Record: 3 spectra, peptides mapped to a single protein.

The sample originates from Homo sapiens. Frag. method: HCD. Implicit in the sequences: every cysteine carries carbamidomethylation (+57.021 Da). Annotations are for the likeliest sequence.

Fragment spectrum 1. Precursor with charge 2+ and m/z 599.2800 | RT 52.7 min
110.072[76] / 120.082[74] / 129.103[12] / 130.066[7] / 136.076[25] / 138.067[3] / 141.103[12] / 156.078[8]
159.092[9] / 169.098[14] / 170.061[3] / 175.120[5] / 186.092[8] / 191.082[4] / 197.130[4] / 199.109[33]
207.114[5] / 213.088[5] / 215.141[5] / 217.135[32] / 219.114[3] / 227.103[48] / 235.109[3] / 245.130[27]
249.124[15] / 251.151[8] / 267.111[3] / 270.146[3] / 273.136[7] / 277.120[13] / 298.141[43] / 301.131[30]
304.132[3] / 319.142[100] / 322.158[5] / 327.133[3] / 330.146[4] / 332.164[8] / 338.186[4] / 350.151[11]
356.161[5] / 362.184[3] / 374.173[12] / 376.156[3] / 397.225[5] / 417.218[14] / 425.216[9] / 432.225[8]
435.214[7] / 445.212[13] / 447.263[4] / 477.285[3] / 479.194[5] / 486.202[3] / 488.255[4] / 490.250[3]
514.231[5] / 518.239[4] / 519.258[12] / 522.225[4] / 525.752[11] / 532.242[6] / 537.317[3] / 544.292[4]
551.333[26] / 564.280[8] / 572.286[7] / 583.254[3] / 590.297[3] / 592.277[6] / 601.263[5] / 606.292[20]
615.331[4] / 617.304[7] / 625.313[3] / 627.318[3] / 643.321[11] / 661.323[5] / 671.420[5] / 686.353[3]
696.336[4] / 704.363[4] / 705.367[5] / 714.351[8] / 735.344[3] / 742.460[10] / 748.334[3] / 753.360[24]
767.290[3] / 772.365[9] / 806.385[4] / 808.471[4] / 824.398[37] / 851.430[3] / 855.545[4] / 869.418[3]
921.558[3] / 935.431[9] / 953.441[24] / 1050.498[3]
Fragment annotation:
319.14: y2 +HY
432.23: y3 +I
519.26: y4 +S
606.29: y5 +S
753.36: y6 +F
824.40: y7 +A
953.44: y8 +E
1050.50: y9 +P
525.75: y9^2
245.13: b2 +FP
374.17: b3 +E
445.21: b4 +A
592.28: b5 +F
301.13: y2-H2O
735.34: y6-H2O
806.39: y7-H2O
935.43: y8-H2O
356.16: b3-H2O
748.33: b7-H2O
217.14: a2
417.22: a4
199.11: int(PE-CO)
207.11: int(FS-CO)
219.11: int(AF)
227.10: int(PE)
235.11: int(FS)
251.15: int(IH)
298.14: int(PEA)
338.19: int(SIH)
425.22: int(SSIH)
532.24: int(PEAFS)
110.07: immonium H
120.08: immonium F
136.08: immonium Y
Top hit: FPEAFSSIHY (fairly high)

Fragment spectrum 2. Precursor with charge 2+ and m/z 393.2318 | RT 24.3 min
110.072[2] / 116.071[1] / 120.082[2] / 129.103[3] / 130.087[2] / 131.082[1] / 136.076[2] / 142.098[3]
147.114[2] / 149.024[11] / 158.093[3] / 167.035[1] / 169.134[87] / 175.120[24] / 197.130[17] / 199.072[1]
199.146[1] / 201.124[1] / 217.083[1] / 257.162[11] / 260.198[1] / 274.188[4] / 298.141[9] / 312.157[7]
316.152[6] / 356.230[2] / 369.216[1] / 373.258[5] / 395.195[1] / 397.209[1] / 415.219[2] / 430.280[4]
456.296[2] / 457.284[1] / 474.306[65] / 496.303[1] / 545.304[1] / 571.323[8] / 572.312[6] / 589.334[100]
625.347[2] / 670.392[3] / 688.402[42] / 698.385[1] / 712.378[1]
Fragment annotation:
175.12: y1 +R
274.19: y2 +V
373.26: y3 +V
474.31: y4 +T
589.33: y5 +D
688.40: y6 +V
197.13: b2 +PV
312.16: b3 +D
158.09: y1-NH3
257.16: y2-NH3
356.23: y3-NH3
456.30: y4-H2O
457.28: y4-NH3
571.32: y5-H2O
572.31: y5-NH3
670.39: y6-H2O
395.20: b4-H2O
169.13: a2
199.07: int(DT-H2O)
199.15: int(VV)
201.12: int(TV)
217.08: int(DT)
298.14: int(VDT-H2O)
316.15: int(VDT)
415.22: int(VDTV)
Top hit: PVDTVVR (high)

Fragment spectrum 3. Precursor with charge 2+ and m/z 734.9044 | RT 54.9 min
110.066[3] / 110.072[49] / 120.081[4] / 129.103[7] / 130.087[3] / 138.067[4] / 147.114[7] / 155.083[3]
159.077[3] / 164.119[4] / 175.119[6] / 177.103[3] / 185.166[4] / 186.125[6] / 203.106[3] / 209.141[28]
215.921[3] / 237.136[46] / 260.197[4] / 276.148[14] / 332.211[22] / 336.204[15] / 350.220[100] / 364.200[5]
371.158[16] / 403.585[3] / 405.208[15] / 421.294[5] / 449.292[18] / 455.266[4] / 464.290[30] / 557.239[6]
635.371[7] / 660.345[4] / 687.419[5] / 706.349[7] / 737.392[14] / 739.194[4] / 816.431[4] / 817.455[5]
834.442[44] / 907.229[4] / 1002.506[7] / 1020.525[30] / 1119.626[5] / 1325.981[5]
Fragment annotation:
147.11: y1 +K
260.20: y2 +L
464.29: y4 +GF
737.39: y7 +GTD
834.44: y8 +P
1020.53: y9 +W
350.22: b3 +IVH
449.29: b4 +V
635.37: b5 +W
129.10: y1-H2O
130.09: y1-NH3
816.43: y8-H2O
1002.51: y9-H2O
332.21: b3-H2O
185.17: a2
421.29: a4
155.08: int(PG)
159.08: int(GT)
209.14: int(VH-CO)
237.14: int(VH)
336.20: int(VHV)
371.16: int(PGTD)
110.07: immonium H
120.08: immonium F
Top hit: IVHVWPGTDGFLK (high)

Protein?
Zinc finger FYVE domain-containing protein 1 (ZFYVE1, Q9HBF4).

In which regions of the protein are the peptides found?
FPEAFSSIHY (350-359), PVDTVVR (530-536), IVHVWPGTDGFLK (539-551).

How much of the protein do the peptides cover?
The peptides include 30 of the 777 residues of the protein (4%).